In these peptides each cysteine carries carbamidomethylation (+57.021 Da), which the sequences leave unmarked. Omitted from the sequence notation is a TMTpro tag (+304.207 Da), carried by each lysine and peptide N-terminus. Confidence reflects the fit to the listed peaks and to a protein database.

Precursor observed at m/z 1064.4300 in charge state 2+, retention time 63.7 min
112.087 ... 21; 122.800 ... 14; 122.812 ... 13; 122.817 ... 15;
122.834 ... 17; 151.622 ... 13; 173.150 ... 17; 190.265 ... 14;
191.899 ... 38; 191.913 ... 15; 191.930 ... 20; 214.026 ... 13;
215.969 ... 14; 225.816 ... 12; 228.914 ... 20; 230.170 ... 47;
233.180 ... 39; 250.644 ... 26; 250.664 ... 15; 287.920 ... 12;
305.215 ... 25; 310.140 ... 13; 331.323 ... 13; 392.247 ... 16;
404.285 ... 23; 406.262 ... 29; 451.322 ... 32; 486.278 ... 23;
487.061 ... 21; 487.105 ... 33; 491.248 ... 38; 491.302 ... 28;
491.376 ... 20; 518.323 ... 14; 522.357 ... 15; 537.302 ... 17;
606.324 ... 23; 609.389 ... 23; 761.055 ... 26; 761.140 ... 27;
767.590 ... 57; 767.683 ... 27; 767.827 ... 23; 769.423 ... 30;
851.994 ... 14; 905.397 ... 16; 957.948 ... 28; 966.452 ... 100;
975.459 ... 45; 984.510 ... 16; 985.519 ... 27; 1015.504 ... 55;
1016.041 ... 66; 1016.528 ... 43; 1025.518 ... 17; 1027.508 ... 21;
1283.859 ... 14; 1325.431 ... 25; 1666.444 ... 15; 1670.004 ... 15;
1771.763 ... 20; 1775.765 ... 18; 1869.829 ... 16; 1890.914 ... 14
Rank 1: TMS[Phospho]S[Phospho]DDEECSAK
Certainty: 0.90
Calculated monoisotopic mass: 2126.8436 Da
Precursor mass error: +0.9 ppm
Share of listed intensity explained: 14%
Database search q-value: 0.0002
Taxon: Mus musculus
Order not fixed by the main ion series: S3-D6
Assignments:
whole tag: 305.215
b1+: 406.262
y1+: 451.322
y2+: 522.357
b2+: 537.302
b3-H3PO4+: 606.324
y3+: 609.389
y4+: 769.423
y6+: 1027.508

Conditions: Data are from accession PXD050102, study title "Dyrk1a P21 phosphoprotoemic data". The material is from Mus musculus. The sample: material: whole brain; time: postnatal day 21; extract: phosphopeptide immunoaffinity enrichment. The proteins had been digested by trypsin. Mass spectrometer Orbitrap Fusion, fragmentation HCD.